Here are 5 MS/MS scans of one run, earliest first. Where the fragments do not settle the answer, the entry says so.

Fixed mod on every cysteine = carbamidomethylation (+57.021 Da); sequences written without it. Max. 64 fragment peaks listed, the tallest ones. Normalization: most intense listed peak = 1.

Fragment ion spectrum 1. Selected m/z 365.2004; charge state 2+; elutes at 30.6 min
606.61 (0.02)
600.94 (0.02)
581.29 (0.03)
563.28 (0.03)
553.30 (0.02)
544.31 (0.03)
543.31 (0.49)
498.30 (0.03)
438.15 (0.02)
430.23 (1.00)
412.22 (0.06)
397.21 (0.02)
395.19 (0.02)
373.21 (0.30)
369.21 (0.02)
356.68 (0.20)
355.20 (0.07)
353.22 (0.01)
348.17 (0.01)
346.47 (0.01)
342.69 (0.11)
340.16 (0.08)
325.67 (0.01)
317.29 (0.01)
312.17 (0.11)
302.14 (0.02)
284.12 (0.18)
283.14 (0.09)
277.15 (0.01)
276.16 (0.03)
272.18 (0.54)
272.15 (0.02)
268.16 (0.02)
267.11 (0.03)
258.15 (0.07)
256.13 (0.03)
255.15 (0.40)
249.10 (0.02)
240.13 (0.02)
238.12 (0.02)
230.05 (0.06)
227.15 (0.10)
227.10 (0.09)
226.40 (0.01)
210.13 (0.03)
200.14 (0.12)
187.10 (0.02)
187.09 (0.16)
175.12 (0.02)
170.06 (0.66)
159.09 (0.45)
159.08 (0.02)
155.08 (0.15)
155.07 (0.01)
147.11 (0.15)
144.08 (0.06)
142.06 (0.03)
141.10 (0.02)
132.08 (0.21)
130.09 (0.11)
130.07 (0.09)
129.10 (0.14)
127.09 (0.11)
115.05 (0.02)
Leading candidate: WIGPEK (very high, 99%)
Interpreted peaks:
606.61 (0.02) n/a
600.94 (0.02) n/a
581.29 (0.03) n/a
563.28 (0.03) n/a
553.30 (0.02) n/a
544.31 (0.03) n/a
543.31 (0.49) y5
498.30 (0.03) n/a
438.15 (0.02) n/a
430.23 (1.00) y4
412.22 (0.06) y4-H2O
397.21 (0.02) internal-IGPE
395.19 (0.02) n/a
373.21 (0.30) y3
369.21 (0.02) n/a
356.68 (0.20) p-NH3++
355.20 (0.07) y3-H2O
353.22 (0.01) n/a
348.17 (0.01) n/a
346.47 (0.01) n/a
342.69 (0.11) n/a
340.16 (0.08) n/a
325.67 (0.01) n/a
317.29 (0.01) n/a
312.17 (0.11) n/a
302.14 (0.02) n/a
284.12 (0.18) internal-GPE
283.14 (0.09) n/a
277.15 (0.01) n/a
276.16 (0.03) y2
272.18 (0.54) a2
272.15 (0.02) n/a
268.16 (0.02) internal-IGP
267.11 (0.03) n/a
258.15 (0.07) y2-H2O
256.13 (0.03) n/a
255.15 (0.40) n/a
249.10 (0.02) n/a
240.13 (0.02) n/a
238.12 (0.02) n/a
230.05 (0.06) n/a
227.15 (0.10) n/a
227.10 (0.09) internal-PE
226.40 (0.01) n/a
210.13 (0.03) n/a
200.14 (0.12) n/a
187.10 (0.02) n/a
187.09 (0.16) n/a
175.12 (0.02) n/a
170.06 (0.66) n/a
159.09 (0.45) imm. W
159.08 (0.02) n/a
155.08 (0.15) internal-GP
155.07 (0.01) n/a
147.11 (0.15) y1
144.08 (0.06) n/a
142.06 (0.03) n/a
141.10 (0.02) n/a
132.08 (0.21) n/a
130.09 (0.11) y1-NH3
130.07 (0.09) n/a
129.10 (0.14) y1-H2O
127.09 (0.11) internal-GP-CO
115.05 (0.02) n/a

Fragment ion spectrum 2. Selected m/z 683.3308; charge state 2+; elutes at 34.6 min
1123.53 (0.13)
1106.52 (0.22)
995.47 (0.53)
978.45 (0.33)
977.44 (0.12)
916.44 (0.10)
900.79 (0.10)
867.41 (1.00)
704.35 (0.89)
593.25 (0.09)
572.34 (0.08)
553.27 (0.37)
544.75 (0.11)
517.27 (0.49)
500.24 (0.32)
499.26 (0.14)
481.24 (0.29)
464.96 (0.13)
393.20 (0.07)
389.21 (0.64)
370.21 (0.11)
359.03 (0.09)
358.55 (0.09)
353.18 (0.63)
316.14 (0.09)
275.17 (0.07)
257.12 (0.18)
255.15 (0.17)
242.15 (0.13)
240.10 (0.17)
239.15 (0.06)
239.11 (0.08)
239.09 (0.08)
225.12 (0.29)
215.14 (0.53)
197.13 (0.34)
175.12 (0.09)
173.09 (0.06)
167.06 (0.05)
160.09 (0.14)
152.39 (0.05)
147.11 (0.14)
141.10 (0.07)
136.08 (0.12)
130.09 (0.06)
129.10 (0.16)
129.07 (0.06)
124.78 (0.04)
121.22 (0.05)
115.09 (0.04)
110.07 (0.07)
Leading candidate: ELQQYWQ[Deamidated]NQK (high, 85%) or something unlisted (very low, 15%)
Interpreted peaks:
1123.53 (0.13) y8
1106.52 (0.22) n/a
995.47 (0.53) y7
978.45 (0.33) y7-NH3
977.44 (0.12) b7
916.44 (0.10) n/a
900.79 (0.10) n/a
867.41 (1.00) y6
704.35 (0.89) y5
593.25 (0.09) n/a
572.34 (0.08) n/a
553.27 (0.37) n/a
544.75 (0.11) n/a
517.27 (0.49) n/a
500.24 (0.32) n/a
499.26 (0.14) b4
481.24 (0.29) b4-H2O
464.96 (0.13) n/a
393.20 (0.07) n/a
389.21 (0.64) y3
370.21 (0.11) n/a
359.03 (0.09) n/a
358.55 (0.09) n/a
353.18 (0.63) b3-H2O
316.14 (0.09) n/a
275.17 (0.07) y2
257.12 (0.18) internal-QQ
255.15 (0.17) n/a
242.15 (0.13) n/a
240.10 (0.17) n/a
239.15 (0.06) n/a
239.11 (0.08) n/a
239.09 (0.08) n/a
225.12 (0.29) b2-H2O
215.14 (0.53) a2
197.13 (0.34) n/a
175.12 (0.09) n/a
173.09 (0.06) n/a
167.06 (0.05) n/a
160.09 (0.14) n/a
152.39 (0.05) n/a
147.11 (0.14) y1
141.10 (0.07) n/a
136.08 (0.12) imm. Y
130.09 (0.06) y1-NH3
129.10 (0.16) y1-H2O
129.07 (0.06) n/a
124.78 (0.04) n/a
121.22 (0.05) n/a
115.09 (0.04) n/a
110.07 (0.07) n/a

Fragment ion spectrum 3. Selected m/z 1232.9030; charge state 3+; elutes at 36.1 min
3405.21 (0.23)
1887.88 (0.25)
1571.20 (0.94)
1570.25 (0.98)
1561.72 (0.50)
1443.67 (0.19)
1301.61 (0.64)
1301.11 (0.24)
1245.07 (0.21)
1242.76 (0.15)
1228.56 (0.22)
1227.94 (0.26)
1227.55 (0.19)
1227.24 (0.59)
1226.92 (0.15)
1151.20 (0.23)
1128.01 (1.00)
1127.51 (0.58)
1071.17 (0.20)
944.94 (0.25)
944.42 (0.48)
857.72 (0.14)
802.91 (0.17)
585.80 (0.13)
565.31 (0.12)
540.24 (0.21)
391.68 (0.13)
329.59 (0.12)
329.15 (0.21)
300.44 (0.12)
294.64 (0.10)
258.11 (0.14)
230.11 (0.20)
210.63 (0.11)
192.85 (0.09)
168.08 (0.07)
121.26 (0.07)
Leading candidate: TQQEAPATGPDLPHPGPDGHLDTHSGLSSNSSMTTR (low, 60%) or something unlisted (low, 40%)
Interpreted peaks:
3405.21 (0.23) n/a
1887.88 (0.25) y18
1571.20 (0.94) n/a
1570.25 (0.98) y31++
1561.72 (0.50) y31-NH3++
1443.67 (0.19) b14
1301.61 (0.64) y25++ isotope
1301.11 (0.24) y25++
1245.07 (0.21) n/a
1242.76 (0.15) n/a
1228.56 (0.22) y12 isotope
1227.94 (0.26) n/a
1227.55 (0.19) y12
1227.24 (0.59) p-NH3+++
1226.92 (0.15) p-H2O+++
1151.20 (0.23) n/a
1128.01 (1.00) y22++ isotope
1127.51 (0.58) y22++
1071.17 (0.20) n/a
944.94 (0.25) n/a
944.42 (0.48) y18++
857.72 (0.14) n/a
802.91 (0.17) n/a
585.80 (0.13) n/a
565.31 (0.12) n/a
540.24 (0.21) b5-H2O
391.68 (0.13) n/a
329.59 (0.12) n/a
329.15 (0.21) internal-QEA
300.44 (0.12) n/a
294.64 (0.10) n/a
258.11 (0.14) internal-QE
230.11 (0.20) b2
210.63 (0.11) n/a
192.85 (0.09) n/a
168.08 (0.07) n/a
121.26 (0.07) n/a

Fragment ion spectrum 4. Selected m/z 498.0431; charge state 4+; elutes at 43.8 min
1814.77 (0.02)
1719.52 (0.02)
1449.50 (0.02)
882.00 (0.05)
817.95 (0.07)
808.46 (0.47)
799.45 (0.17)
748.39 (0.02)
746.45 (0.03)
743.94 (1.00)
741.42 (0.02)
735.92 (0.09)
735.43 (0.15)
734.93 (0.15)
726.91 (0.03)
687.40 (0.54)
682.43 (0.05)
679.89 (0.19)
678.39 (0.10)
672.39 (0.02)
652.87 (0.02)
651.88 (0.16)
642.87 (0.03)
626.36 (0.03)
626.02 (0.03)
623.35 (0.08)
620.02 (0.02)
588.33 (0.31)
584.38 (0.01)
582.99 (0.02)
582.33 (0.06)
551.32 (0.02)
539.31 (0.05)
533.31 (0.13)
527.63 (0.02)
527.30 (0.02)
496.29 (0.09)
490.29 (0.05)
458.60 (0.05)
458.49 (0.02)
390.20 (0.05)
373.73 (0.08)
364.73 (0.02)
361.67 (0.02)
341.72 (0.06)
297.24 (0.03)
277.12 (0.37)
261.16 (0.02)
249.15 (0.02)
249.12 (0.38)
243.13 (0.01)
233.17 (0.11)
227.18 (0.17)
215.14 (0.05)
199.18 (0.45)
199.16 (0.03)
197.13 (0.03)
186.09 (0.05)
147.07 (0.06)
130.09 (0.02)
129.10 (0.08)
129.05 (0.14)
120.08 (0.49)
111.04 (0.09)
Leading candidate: LLFEIASARIEERKVSK (high, 90%)
Interpreted peaks:
1814.77 (0.02) n/a
1719.52 (0.02) n/a
1449.50 (0.02) n/a
882.00 (0.05) y15++
817.95 (0.07) n/a
808.46 (0.47) y14++
799.45 (0.17) y14-H2O++
748.39 (0.02) n/a
746.45 (0.03) y6
743.94 (1.00) y13++
741.42 (0.02) n/a
735.92 (0.09) n/a
735.43 (0.15) y13-NH3++
734.93 (0.15) y13-H2O++
726.91 (0.03) n/a
687.40 (0.54) n/a
682.43 (0.05) n/a
679.89 (0.19) n/a
678.39 (0.10) y12-H2O++
672.39 (0.02) n/a
652.87 (0.02) n/a
651.88 (0.16) y11++
642.87 (0.03) y11-H2O++
626.36 (0.03) n/a
626.02 (0.03) y16+++
623.35 (0.08) n/a
620.02 (0.02) n/a
588.33 (0.31) y15+++
584.38 (0.01) n/a
582.99 (0.02) n/a
582.33 (0.06) n/a
551.32 (0.02) n/a
539.31 (0.05) y14+++
533.31 (0.13) n/a
527.63 (0.02) n/a
527.30 (0.02) n/a
496.29 (0.09) y13+++
490.29 (0.05) n/a
458.60 (0.05) y12+++
458.49 (0.02) n/a
390.20 (0.05) internal-LFE
373.73 (0.08) y6++
364.73 (0.02) y6-H2O++
361.67 (0.02) n/a
341.72 (0.06) n/a
297.24 (0.03) n/a
277.12 (0.37) internal-FE
261.16 (0.02) internal-LF
249.15 (0.02) n/a
249.12 (0.38) internal-FE-CO
243.13 (0.01) internal-EI
233.17 (0.11) internal-LF-CO
227.18 (0.17) b2
215.14 (0.05) internal-EI-CO
199.18 (0.45) a2
199.16 (0.03) n/a
197.13 (0.03) n/a
186.09 (0.05) n/a
147.07 (0.06) n/a
130.09 (0.02) y1-NH3
129.10 (0.08) y1-H2O
129.05 (0.14) n/a
120.08 (0.49) imm. F
111.04 (0.09) n/a

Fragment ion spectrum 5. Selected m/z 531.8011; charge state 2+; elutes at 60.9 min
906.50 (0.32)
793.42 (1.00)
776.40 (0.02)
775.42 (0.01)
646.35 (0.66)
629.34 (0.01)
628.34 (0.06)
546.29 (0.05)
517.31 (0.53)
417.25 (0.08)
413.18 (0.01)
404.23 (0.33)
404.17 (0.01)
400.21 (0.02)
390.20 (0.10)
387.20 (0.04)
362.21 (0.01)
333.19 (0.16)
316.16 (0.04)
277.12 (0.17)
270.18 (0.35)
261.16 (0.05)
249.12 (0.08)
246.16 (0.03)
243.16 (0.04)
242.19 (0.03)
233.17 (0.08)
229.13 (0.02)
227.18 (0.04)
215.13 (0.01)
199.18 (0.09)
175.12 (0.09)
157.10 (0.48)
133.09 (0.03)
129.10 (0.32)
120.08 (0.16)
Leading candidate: [Carbamyl]-LLFEIASAR (very high, 99%)
Interpreted peaks:
906.50 (0.32) y8
793.42 (1.00) y7
776.40 (0.02) y7-NH3
775.42 (0.01) y7-H2O
646.35 (0.66) y6
629.34 (0.01) n/a
628.34 (0.06) y6-H2O
546.29 (0.05) b4
517.31 (0.53) y5
417.25 (0.08) b3
413.18 (0.01) n/a
404.23 (0.33) y4
404.17 (0.01) n/a
400.21 (0.02) n/a
390.20 (0.10) internal-LFE
387.20 (0.04) y4-NH3
362.21 (0.01) n/a
333.19 (0.16) y3
316.16 (0.04) y3-NH3
277.12 (0.17) internal-FE
270.18 (0.35) b2
261.16 (0.05) internal-LF
249.12 (0.08) internal-FE-CO
246.16 (0.03) y2
243.16 (0.04) n/a
242.19 (0.03) a2
233.17 (0.08) internal-LF-CO
229.13 (0.02) y2-NH3
227.18 (0.04) n/a
215.13 (0.01) n/a
199.18 (0.09) n/a
175.12 (0.09) y1
157.10 (0.48) b1
133.09 (0.03) n/a
129.10 (0.32) a1
120.08 (0.16) imm. F

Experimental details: Organism: Homo sapiens. Peptides were produced with trypsin as the protease. Tandem mass spectra were obtained by HCD.